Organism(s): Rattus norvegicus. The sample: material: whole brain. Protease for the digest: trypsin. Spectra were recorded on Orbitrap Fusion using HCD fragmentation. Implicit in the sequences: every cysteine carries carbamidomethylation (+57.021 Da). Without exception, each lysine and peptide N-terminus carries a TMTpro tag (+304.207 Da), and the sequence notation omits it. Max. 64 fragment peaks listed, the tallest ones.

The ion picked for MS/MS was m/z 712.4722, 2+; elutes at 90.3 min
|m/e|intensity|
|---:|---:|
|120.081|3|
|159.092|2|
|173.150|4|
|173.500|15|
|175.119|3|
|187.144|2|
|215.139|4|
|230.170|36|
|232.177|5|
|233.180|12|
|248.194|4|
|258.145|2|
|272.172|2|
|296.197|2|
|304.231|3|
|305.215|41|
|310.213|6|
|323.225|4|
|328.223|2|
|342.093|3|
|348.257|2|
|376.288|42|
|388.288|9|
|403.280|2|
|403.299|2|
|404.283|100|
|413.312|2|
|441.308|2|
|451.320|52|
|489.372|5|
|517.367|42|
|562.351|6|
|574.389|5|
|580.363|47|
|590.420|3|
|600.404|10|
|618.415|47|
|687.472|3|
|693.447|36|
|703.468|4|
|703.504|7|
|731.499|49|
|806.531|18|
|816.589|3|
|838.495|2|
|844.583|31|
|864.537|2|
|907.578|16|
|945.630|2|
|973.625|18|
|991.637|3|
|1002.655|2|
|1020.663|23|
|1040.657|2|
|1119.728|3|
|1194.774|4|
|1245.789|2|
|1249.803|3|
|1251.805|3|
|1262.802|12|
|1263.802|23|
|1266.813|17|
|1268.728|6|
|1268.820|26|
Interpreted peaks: 451.320 [y1]; 580.363 [y2]; 693.447 [y3]; 806.531 [y4]; 907.578 [y5]; 1020.663 [y6]; 404.283 [b1]; 517.367 [b2]; 618.415 [b3]; 731.499 [b4]; 844.583 [b5]; 973.625 [b6]; 562.351 [y2-H2O]; 1002.655 [y6-H2O]; 600.404 [b3-H2O]; 376.288 [a1]; 489.372 [a2]; 590.420 [a3]; 703.504 [a4]; 816.589 [a5]; 945.630 [a6]; 703.468 [precursor-H2O^2+]; 187.144 [int. IT-CO]; 215.139 [int. IT]; 310.213 [int. ITL-H2O]; 328.223 [int. ITL]; 441.308 [int. ITLI]; 305.215 [cleaved tag]
Peptide candidates:
1. VITLIEK	about even
2. VLTLIEK	about even
These differ only by I and L, which have the same mass.